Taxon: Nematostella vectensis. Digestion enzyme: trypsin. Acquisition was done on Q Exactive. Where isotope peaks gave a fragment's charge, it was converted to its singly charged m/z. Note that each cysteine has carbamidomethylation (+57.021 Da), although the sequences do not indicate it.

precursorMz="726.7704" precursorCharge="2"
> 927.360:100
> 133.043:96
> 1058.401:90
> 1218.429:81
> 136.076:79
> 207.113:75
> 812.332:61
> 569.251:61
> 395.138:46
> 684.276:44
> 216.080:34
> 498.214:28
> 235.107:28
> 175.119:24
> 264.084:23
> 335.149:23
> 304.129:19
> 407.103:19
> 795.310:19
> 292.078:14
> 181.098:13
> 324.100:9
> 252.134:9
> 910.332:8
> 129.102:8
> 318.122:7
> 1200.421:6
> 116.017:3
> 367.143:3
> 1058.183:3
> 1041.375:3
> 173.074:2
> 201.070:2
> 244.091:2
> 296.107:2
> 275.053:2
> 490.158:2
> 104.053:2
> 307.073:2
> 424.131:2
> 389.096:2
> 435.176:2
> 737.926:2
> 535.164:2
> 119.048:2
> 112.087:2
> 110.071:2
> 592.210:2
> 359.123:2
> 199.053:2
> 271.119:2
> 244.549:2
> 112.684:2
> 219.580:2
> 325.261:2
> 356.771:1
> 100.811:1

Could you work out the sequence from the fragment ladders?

The precursor at m/z 726.7704, charge 2+, has a neutral mass of 1451.526 Da.

From the C-terminus, the y series, with water plus one proton (19.018) as its origin:
y1 175.119: +156.101 = R
y2 335.149: +160.030 = C(+57.02)
y3 498.214: +163.065 = Y
y4 569.251: +71.037 = A
y5 684.276: +115.025 = D
y6 812.332: +128.056 = Q
y7 927.360: +115.028 = D
y8 1058.401: +131.041 = M
y9 1218.429: +160.028 = C(+57.02)
Whole peptide (MH+) minus the last y ion: 234.10 = a gap that fits A + Y, or F + S, or H + P (order open)

Take a proton (1.007) as the start and read the b series from the N-terminus:
b2 235.107: +234.100 = a gap that fits A + Y, or F + S, or H + P (order open)
b3 395.138: +160.031 = C(+57.02)

Putting the steps together: [234.100]CMDQDAYCR. This is not a full sequence.

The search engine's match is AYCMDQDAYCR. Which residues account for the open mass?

234.100 Da is AY, whose residues add up to 234.100.
Peptide mass: 1451.527 Da (calculated).

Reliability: firm
Fragment annotation: imm(M) (104.053); imm(R-NH3) (112.087); imm(C(cam)) (133.043); imm(Y) (136.076); y(1)+ (175.119); a(2)+ (207.113); b(2)+ (235.107); internal-DQ (244.091); internal-CM-CO (264.084); internal-CM (292.078); internal-YC-CO (296.107); y(2)-NH3+ (318.122); internal-YC (324.100); y(2)+ (335.149); a(3)+ (367.143); b(3)+ (395.138); internal-CMD (407.103); internal-MDQD (490.158); y(3)+ (498.214); internal-CMDQ (535.164); y(4)+ (569.251); y(5)+ (684.276); y(6)-NH3+ (795.310); y(6)+ (812.332); y(7)-NH3+ (910.332); y(7)+ (927.360); y(8)-NH3+ (1041.375); y(8)+ (1058.401); y(9)-H2O+ (1200.421); y(9)+ (1218.429)